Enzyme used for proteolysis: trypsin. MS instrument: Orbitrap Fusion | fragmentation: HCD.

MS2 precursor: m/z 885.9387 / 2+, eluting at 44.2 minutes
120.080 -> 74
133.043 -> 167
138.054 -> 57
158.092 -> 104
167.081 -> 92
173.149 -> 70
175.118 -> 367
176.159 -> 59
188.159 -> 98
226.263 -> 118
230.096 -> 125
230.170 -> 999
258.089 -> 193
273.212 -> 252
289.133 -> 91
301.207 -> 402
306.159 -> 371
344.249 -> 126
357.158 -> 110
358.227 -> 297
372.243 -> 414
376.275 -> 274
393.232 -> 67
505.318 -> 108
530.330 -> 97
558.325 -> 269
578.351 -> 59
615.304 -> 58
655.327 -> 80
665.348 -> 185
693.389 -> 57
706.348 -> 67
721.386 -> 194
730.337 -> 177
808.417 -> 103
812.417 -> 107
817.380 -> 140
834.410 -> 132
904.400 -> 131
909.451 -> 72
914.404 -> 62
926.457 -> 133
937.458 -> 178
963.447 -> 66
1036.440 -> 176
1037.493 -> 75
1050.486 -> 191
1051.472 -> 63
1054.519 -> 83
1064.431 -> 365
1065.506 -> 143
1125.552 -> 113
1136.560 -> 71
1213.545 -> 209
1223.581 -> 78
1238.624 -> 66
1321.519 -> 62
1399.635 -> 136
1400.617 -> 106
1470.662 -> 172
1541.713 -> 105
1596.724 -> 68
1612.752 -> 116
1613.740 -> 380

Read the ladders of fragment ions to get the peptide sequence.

Precursor: m/z 885.9387; charge: 2+; neutral mass: 1769.863 Da.

Start at 19.018 (water plus a proton) and follow the y series from the C-terminus:
y1 175.118: +156.100 = R
y2 306.159: +131.041 = M
y 706.348: +400.189 = a gap (residues unknown)
y 834.410: +128.062 = Q
y 963.447: +129.037 = E
y 1050.486: +87.039 = S
y 1213.545: +163.059 = Y
y 1399.635: +186.090 = W
y 1470.662: +71.027 = A
What is left from the last y ion to MH+: 300.21 = A with the terminal +229.16

With a proton (1.007) as the starting point, the b ladder from the N-terminus reads:
b1 301.207: +300.200 = A with the terminal +229.16
b2 372.243: +71.036 = A
b3 558.325: +186.082 = W
b4 721.386: +163.061 = Y
b5 808.417: +87.031 = S
b6 937.458: +129.041 = E
b7 1065.506: +128.048 = Q
b8 1136.560: +71.054 = A
b9 1223.581: +87.021 = S

b 1223.581 plus y 306.159 differs from the neutral mass plus two protons by 242.14 = a gap, perhaps E + L/I

Sequence with mass gaps: (tmt)-AAWYSEQAS[242.14 Da]MR.

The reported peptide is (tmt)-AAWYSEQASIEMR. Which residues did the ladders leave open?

242.14: IE, 242.127 by calculation
The whole peptide comes to 1769.861 Da, against 1769.863 measured.

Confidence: very strong
Peak assignments: tag ion 230.170 | b2 372.243 | b1 301.207 | y2 306.159 | y1 175.118 | b3 558.325 | a1 273.212 | y10 1213.545 | b4 721.386 | y9 1050.486 | b6 937.458 | y12 1470.662 | b7 1065.506 | y7-NH3 817.380 | y11 1399.635 | y7 834.410 | a2 344.249 | y1-NH3 158.092 | b5 808.417 | a3 530.330 | y2-NH3 289.133 | b9 1223.581 | b8 1136.560 | y6 706.348 | y8 963.447 | a4 693.389